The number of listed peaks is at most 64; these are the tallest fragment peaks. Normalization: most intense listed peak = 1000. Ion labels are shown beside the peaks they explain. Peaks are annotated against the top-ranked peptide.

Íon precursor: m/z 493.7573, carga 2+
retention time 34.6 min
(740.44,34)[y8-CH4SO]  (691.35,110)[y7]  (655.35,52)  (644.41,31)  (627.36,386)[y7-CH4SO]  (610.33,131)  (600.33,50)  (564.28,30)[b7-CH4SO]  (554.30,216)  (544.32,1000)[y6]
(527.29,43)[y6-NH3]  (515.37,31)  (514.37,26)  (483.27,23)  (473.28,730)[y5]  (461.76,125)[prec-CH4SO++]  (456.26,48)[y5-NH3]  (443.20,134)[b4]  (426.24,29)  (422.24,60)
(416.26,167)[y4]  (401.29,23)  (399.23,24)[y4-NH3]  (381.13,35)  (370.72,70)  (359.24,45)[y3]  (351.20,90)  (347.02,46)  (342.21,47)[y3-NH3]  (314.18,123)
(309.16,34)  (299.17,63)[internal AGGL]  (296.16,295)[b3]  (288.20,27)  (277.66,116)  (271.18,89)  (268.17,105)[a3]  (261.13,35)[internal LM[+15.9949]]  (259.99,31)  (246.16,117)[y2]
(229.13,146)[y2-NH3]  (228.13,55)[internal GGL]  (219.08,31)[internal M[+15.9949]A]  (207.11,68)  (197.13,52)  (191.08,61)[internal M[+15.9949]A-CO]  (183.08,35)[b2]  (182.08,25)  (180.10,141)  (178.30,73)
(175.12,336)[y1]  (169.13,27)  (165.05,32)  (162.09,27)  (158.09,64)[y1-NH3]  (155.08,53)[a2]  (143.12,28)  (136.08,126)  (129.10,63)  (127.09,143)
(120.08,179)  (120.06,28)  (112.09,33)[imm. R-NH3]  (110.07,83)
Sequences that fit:
  [-17.0265]-QALM[+15.9949]AGGLAR - firm
Chemical formula: C41H71N13O13S
Calculated mass: 985.5015 Da
Precursor error: -1.5 ppm
Intensity explained: 64%
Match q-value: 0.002
Protein: 40S ribosomal protein S12 (O3P69_000424, A0AAW0UW94)
Position in protein: 29-38
Order taken from the database: Q1-A2

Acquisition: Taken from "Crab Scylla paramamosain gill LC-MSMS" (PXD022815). The sample is from Scylla paramamosain. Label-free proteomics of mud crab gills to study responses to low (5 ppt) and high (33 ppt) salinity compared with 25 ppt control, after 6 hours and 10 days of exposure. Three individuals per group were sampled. The proteins had been digested by trypsin. Fragmentation by HCD; spectra measured on Orbitrap Fusion Lumos.